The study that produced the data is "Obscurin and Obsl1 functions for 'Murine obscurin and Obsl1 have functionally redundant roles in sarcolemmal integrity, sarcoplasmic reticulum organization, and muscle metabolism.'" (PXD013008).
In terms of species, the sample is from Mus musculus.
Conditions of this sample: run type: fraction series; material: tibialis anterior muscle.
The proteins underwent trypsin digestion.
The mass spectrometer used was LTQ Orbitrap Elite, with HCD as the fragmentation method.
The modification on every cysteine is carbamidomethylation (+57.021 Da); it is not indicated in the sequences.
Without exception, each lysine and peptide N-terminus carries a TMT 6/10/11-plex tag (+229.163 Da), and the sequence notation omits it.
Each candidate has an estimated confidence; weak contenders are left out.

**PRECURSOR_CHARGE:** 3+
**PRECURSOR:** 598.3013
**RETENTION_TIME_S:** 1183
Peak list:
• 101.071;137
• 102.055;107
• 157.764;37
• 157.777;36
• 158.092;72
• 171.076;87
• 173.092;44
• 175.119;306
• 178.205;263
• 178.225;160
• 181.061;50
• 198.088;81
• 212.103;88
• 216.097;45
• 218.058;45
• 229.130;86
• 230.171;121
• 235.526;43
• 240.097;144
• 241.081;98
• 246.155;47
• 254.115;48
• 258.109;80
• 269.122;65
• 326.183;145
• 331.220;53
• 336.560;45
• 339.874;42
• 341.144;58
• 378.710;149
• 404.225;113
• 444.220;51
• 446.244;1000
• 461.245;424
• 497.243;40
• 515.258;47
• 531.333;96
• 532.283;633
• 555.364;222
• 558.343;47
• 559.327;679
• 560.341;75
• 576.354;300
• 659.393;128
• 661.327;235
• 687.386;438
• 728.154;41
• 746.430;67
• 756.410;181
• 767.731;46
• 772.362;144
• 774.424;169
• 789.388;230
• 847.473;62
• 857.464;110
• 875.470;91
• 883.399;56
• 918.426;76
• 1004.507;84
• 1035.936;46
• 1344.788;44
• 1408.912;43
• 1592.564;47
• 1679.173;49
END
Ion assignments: 175.119: y1+ +R; 246.155: y2+ +A; 404.225: y4+ +GT; 461.245: y5+ +G; 532.283: y6+ +A; 661.327: y7+ +E; 789.388: y8+ +Q; 918.426: y9+ +E; 331.220: b1+ +T; 446.244: b2+ +D; 559.327: b3+ +L; 687.386: b4+ +Q; 774.424: b5+ +S; 875.470: b6+ +T; 1004.507: b7+ +E; 158.092: y1-NH3+; 229.130: y2-NH3+; 444.220: y5-NH3+; 515.258: y6-NH3+; 772.362: y8-NH3+; 756.410: b5-H2O+; 531.333: a3+; 659.393: a4+; 847.473: a6+; 173.092: int(TA); 198.088: int(QS-H2O); 216.097: int(QS); 240.097: int(EQ-H2O); 258.109: int(EQ); 101.071: Imm-Q; 102.055: Imm-E; 230.171: tag ion
Shortlist:
#1 TDLQSTEQEAGGTAR (prob. 99%)
Cleavages seen: 13 of 14
From protein: Obscurin (Obscn, A2AAJ9)
Organism: Mus musculus